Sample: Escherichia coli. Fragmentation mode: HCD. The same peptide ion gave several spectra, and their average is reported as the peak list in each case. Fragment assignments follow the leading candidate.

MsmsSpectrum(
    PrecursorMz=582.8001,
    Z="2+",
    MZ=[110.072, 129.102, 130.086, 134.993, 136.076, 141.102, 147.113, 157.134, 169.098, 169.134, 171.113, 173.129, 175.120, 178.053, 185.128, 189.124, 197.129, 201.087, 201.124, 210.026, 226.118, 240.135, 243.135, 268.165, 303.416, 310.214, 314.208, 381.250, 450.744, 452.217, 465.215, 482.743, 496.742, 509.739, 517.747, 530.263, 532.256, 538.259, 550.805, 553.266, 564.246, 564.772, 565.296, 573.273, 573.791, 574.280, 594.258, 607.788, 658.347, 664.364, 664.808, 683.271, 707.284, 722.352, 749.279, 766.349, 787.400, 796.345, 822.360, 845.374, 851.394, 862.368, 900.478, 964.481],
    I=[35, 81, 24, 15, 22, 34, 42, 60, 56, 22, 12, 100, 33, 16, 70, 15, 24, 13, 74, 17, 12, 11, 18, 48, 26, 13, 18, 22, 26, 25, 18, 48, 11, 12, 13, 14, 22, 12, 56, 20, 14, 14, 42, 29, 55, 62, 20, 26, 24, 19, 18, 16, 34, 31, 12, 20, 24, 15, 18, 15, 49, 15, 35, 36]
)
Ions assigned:
- 147.113: y1
- 465.215: y4
- 594.258: y5
- 722.352: y6
- 851.394: y7
- 964.481: y8
- 482.743: y8^2
- 201.124: b2
- 314.208: b3
- 129.102: y1-H2O
- 130.086: y1-NH3
- 530.263: y5-CH4SO
- 658.347: y6-CH4SO
- 787.400: y7-CH4SO
- 900.478: y8-CH4SO
- 450.744: y8-CH4SO^2
- 173.129: a2
- 550.805: parent-CH4SO^2
- 573.791: parent-H2O^2
Best candidate: SLIEKEGNM[Oxidation]K (99%)
Chemical formula: C48H85N13O18S; Protein: N-acetylmuramoyl-L-alanine amidase AmiC (amiC, P63883); Protein positions: 224-233; Taxon: Escherichia coli; Order not shown by the fragments: S1-L2, G7-M9